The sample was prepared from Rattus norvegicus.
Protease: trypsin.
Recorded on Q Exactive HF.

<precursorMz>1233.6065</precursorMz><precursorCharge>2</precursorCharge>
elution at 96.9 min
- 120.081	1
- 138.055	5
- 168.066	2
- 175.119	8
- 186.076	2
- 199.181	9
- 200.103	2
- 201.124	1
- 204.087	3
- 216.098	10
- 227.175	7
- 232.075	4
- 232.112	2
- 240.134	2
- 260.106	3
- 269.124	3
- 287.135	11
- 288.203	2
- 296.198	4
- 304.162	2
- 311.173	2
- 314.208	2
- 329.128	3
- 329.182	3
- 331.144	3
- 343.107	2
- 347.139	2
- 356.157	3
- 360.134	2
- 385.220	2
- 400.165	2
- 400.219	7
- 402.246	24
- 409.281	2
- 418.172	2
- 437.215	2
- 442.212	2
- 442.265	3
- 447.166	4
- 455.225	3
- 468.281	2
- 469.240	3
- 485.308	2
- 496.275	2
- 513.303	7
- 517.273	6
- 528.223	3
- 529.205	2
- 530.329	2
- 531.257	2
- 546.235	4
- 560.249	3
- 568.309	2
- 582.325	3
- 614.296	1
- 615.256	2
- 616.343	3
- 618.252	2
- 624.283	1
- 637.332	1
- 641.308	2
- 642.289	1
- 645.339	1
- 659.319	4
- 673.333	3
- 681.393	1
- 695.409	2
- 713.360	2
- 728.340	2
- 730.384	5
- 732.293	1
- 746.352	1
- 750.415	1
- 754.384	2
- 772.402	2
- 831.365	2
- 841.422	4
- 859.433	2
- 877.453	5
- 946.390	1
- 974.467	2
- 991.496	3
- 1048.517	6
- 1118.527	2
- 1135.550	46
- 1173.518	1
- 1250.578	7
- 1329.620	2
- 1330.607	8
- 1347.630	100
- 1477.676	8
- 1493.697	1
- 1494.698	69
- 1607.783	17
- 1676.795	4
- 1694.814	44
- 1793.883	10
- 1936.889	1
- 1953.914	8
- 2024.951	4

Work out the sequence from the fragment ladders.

In neutral form, the 2+ precursor at m/z 1233.6065 has a mass of 2465.198 Da.

For the y series, read from the C-terminus and start from water plus a proton (19.018):
y1 175.119: +156.101 = R
y2 288.203: +113.084 = L/I
y3 402.246: +114.043 = N
y4 517.273: +115.027 = D
y5 616.343: +99.070 = V
y6 730.384: +114.041 = N
y7 877.453: +147.069 = F
y8 991.496: +114.043 = N
y9 1048.517: +57.021 = G
y10 1135.550: +87.033 = S
y11 1250.578: +115.028 = D
y12 1347.630: +97.052 = P
y13 1494.698: +147.068 = F
y14 1607.783: +113.085 = L/I
y15 1694.814: +87.031 = S
y16 1793.883: +99.069 = V
y17 1953.914: +160.031 = C(+57.02)
y18 2024.951: +71.037 = A
Difference between MH+ and the last y ion: 441.25 = an open gap

b series, N-terminal residue first, counted from a proton (1.007):
b2 227.175: +226.168 = maybe L/I + L/I
b3 314.208: +87.033 = S
b4 442.265: +128.057 = Q
b5 513.303: +71.038 = A
b6 673.333: +160.030 = C(+57.02)
b7 772.402: +99.069 = V
b8 859.433: +87.031 = S

Putting the steps together: {226.168}SQAC(+57.02)VSLFPDSGNFNVDNLR. This is not a full sequence. Any L could be I.

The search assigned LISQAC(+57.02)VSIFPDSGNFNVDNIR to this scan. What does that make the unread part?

226.168 Da is LI, whose residues add up to 226.168.
Total: 2465.201 Da calculated, 2465.198 Da from the precursor.

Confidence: almost certain, 99%
Fragment matches:
mz,ion
120.08,imm(F)
175.12,y1
199.18,a2
200.10,QA internal
201.12,IS internal
216.10,SQ internal
227.18,b2
232.08,AC(+57.02) internal
232.11,C(+57.02)V-CO internal
260.11,C(+57.02)V internal
269.12,SQA-H2O internal
287.14,SQA internal
288.20,y2
296.20,b3-H2O
311.17,ISQ-H2O internal
314.21,b3
329.13,C(+57.02)VS-H2O internal
329.18,ISQ internal
331.14,AC(+57.02)V internal
347.14,C(+57.02)VS internal
360.13,QAC(+57.02) internal
385.22,y3-NH3
400.22,ISQA internal
402.25,y3
442.27,b4
447.17,SQAC(+57.02) internal
485.31,a5
496.28,b5-NH3
513.30,b5
517.27,y4
616.34,y5
618.25,PDSGNF internal
645.34,a6
673.33,b6
713.36,y6-NH3
730.38,y6
772.40,b7
841.42,b8-H2O
859.43,b8
877.45,y7
974.47,y8-NH3
991.50,y8
1048.52,y9
1118.53,y10-NH3
1135.55,y10
1250.58,y11
1329.62,y12-H2O
1330.61,y12-NH3
1347.63,y12
1477.68,y13-NH3
1494.70,y13
1607.78,y14
1676.80,y15-H2O
1694.81,y15
1793.88,y16
1936.89,y17-NH3
1953.91,y17
2024.95,y18